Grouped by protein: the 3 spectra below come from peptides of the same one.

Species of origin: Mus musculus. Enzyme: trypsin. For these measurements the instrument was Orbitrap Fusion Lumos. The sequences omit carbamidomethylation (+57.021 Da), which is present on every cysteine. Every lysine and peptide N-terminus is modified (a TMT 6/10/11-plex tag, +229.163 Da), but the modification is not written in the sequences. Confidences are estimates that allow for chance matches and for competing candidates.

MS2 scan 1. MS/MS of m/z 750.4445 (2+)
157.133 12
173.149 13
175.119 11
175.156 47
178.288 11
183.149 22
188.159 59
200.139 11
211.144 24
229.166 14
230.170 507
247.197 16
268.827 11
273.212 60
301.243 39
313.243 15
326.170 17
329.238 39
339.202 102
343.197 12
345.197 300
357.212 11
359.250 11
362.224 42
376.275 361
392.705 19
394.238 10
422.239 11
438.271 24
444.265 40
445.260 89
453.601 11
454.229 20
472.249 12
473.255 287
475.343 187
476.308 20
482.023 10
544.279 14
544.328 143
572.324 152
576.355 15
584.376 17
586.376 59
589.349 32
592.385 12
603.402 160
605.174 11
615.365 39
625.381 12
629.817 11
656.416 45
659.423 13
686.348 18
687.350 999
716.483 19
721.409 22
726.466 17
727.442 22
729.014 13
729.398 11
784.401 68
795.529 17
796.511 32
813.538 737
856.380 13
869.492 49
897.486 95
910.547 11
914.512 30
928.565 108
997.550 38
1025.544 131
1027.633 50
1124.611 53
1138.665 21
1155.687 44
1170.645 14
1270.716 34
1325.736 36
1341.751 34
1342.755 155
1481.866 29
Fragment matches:
687.350 → b4
813.538 → y5
230.170 → intact tag
376.275 → y1
345.197 → b1
473.255 → b2
475.343 → y2
603.402 → y3
572.324 → b3
544.328 → a3
1025.544 → b7
928.565 → y6
339.202 → int(PLQ)
897.486 → b6
445.260 → a2
784.401 → b5
586.376 → y3-NH3
1124.611 → b8
1027.633 → y7
869.492 → a6
1155.687 → y8
997.550 → a7
796.511 → y5-NH3
438.271 → int(PLQV)
211.144 → int(PL)
183.149 → int(PL-CO)
1138.665 → y8-NH3
454.229 → int(DPLQ)
716.483 → y4
326.170 → int(DPL)
910.547 → y6-H2O
359.250 → y1-NH3
Match: DQVDPLQVK
Chance of being right: 99%

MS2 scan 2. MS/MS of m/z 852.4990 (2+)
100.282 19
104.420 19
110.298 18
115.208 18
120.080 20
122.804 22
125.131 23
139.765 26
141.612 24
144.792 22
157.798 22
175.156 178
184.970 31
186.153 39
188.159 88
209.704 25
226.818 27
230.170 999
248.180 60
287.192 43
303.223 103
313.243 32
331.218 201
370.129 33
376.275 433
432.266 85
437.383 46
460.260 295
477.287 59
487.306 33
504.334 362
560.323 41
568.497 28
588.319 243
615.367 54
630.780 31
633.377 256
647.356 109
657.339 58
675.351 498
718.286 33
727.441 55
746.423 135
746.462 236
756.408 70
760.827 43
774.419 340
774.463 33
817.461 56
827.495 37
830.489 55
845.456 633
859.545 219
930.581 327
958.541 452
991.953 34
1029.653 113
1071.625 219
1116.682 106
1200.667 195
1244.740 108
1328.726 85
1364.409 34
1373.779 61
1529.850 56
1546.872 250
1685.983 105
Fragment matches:
230.170 → intact tag
845.456 → b6
675.351 → b4
958.541 → b7
376.275 → y1
504.334 → y2
774.419 → b5
930.581 → y6
460.260 → b2
633.377 → y3
588.319 → b3
746.462 → y4
859.545 → y5
1071.625 → b8
331.218 → b1
1200.667 → b9
746.423 → a5
1029.653 → y7
647.356 → a4
1244.740 → y9
1116.682 → y8
303.223 → a1
1328.726 → b10
432.266 → a2
756.408 → b5-H2O
1373.779 → y10
657.339 → b4-H2O
817.461 → a6
615.367 → y3-H2O
560.323 → a3
487.306 → y2-NH3
Match: TEQSVALLEQK
Chance of being right: 99%

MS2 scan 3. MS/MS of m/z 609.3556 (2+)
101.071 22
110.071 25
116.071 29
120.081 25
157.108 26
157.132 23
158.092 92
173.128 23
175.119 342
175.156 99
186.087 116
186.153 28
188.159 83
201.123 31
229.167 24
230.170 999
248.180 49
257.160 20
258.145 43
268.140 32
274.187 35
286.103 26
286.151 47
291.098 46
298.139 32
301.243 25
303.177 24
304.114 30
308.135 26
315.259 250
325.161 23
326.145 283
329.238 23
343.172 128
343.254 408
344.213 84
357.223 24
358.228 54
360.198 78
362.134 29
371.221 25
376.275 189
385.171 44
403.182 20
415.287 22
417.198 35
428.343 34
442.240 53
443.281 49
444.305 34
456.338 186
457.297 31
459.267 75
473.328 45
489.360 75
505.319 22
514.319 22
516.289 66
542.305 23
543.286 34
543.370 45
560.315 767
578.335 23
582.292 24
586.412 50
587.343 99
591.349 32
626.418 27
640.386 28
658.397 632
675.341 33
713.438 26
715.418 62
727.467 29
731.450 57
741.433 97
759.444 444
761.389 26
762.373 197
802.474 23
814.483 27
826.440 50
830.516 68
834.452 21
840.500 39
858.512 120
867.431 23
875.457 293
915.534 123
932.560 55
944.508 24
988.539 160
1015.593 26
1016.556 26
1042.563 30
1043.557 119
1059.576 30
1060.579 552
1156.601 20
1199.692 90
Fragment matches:
230.170 → intact tag
560.315 → y5
658.397 → b4
759.444 → b5
343.254 → b1
175.119 → y1
875.457 → y8
315.259 → a1
762.373 → y7
456.338 → b2
343.172 → y3-NH3
915.534 → b7
858.512 → b6
186.087 → int(GQ)
741.433 → b5-H2O
158.092 → y1-NH3
360.198 → y3
459.267 → y4
830.516 → a6
731.450 → a5
442.240 → y4-NH3
286.151 → y2-NH3
543.370 → b3
258.145 → int(TVG)
840.500 → b6-H2O
417.198 → int(ISDT)
428.343 → a2
543.286 → y5-NH3
675.341 → y6
201.123 → int(IS)
304.114 → int(SDT)
640.386 → b4-H2O
157.108 → y1-H2O
286.103 → int(SDT-H2O)
303.177 → y2
542.305 → y5-H2O
173.128 → int(IS-CO)
101.071 → Imm-Q
403.182 → int(SDTV)
Match: LISDTVGQR
Chance of being right: 99%

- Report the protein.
  Microtubule-actin cross-linking factor 1, isoforms 6/7 (Macf1, Q69ZZ9).